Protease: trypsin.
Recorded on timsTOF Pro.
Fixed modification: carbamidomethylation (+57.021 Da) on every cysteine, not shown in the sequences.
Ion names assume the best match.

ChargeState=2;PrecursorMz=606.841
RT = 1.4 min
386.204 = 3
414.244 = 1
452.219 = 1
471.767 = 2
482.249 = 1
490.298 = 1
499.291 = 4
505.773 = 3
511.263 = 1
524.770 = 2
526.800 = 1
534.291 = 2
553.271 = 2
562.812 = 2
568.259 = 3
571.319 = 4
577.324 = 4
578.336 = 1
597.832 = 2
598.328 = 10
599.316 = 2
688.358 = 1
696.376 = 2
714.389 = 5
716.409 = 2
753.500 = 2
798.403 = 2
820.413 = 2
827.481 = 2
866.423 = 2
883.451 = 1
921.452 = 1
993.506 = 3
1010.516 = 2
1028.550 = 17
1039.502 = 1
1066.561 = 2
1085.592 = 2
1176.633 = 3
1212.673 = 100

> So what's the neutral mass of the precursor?
1211.667 Da. Working: subtract the proton mass 1.00728 from the m/z, then multiply by 2.

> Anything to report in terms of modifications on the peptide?
Modifications to report: none.

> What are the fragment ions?
490.298 (y4), 577.324 (y5), 714.389 (y6), 827.481 (y7), 414.244 (y7^2), 1028.550 (y9), 571.319 (y10^2), 386.204 (b4), 499.291 (b5), 1066.561 (b10), 696.376 (y6-18), 505.773 (y9-18^2), 562.812 (y10-17^2), 921.452 (b9-17), 597.832 (prec-18^2), 598.328 (prec-17^2), 1212.673 (prec)

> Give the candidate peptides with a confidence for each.
AISNLHSNTKK
Est. probability: 99%

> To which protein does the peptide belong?
Ribonucleoside-diphosphate reductase (SAMN05444388_11141, A0A1M5T9S9), residues 81 to 91; the same sequence is also encoded elsewhere (other genes: 1).

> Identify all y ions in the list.
y4, y5, y6, y7, y9 and y10.

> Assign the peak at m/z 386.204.
m/z 386.204: b4, the first 4 residues (AISN), charge 1+.